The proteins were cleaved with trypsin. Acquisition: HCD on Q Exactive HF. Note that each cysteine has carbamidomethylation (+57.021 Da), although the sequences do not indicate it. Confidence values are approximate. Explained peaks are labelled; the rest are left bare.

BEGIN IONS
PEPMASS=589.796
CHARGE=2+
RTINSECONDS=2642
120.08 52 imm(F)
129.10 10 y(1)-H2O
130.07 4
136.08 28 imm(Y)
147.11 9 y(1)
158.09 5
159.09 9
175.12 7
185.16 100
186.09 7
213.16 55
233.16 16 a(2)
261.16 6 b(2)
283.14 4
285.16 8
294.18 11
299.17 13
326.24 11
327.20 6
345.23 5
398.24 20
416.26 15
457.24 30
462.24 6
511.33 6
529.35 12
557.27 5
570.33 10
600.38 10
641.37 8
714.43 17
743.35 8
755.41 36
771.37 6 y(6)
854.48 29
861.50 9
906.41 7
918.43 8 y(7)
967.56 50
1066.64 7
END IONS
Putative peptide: LFFFANYEK 90%
Modified residues: none
Calculated mass: 1177.5808 Da
Intensity explained: 20%
Bond coverage: 3 of 8